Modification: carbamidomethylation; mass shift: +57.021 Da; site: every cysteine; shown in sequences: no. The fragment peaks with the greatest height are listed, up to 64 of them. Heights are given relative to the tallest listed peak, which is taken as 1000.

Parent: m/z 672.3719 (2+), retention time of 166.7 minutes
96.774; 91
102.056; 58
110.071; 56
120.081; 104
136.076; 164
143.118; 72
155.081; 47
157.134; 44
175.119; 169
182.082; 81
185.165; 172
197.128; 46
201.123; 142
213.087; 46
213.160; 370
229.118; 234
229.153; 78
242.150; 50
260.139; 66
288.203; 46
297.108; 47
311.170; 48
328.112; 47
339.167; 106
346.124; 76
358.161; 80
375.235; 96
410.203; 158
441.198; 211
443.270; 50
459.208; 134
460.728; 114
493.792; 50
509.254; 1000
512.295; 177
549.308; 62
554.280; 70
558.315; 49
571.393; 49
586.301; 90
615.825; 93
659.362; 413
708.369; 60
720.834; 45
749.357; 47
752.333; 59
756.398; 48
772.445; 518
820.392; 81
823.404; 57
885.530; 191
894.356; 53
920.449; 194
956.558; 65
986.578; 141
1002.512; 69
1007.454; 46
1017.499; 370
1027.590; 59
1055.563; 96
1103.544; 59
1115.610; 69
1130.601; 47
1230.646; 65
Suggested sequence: none found
Observed mass: 1342.729 Da

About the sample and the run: Digestion enzyme: trypsin. These are HCD spectra acquired on Q Exactive.